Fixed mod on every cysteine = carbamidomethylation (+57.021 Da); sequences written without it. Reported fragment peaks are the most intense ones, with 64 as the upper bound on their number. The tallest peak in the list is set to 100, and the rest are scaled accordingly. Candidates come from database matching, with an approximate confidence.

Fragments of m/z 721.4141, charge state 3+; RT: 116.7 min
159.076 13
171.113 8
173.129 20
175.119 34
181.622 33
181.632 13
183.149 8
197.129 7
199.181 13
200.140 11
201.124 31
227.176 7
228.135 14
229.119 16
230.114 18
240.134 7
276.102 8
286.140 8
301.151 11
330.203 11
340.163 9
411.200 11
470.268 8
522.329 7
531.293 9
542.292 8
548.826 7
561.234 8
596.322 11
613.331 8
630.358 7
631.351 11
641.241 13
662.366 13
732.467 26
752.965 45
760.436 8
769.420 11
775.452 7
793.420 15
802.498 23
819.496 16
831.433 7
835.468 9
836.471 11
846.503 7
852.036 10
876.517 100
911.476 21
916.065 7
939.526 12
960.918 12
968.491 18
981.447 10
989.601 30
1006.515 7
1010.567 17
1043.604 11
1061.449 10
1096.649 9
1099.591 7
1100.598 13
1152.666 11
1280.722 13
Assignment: SAAAGALAGVIGAYLGSPIYLVK (99%)
PTMs: none
Formula: C101H164N24O28
Error: +2.7 ppm
Cleavages seen: 14 of 22
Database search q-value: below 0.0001
Protein: Solute carrier family 25 member 35 (Slc25a35, G3GY50)
Taxon: Cricetulus griseus
Observed mass: 2161.220 Da
Peaks accounted for: {"522.329": "y4+", "732.467": "y6+", "819.496": "y7+", "876.517": "y8+", "989.601": "y9+", "1152.666": "y10+", "1280.722": "y12+", "775.452": "y15++", "159.076": "b2+", "230.114": "b3+", "301.151": "b4+", "542.292": "b7+", "613.331": "b8+", "769.420": "b10+", "939.526": "b12+", "1010.567": "b13+", "340.163": "b5-H2O+", "411.200": "b6-H2O+", "228.135": "int. AGV"}

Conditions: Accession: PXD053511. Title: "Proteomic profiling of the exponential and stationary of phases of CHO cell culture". This sample is of Cricetulus griseus origin. Experimental condition: strain: CHO-K1GS (non-antibody producing); material: cell pellet; medium: CD FortiCHO with 4 mM L-glutamine; treatment: cycloheximide before harvest; dose: 100 µg/ml for 5 min; time: 96 h (exponential phase). Peptides were produced with trypsin as the protease. Mass spectrometer: Orbitrap Eclipse. Fragmentation method: HCD.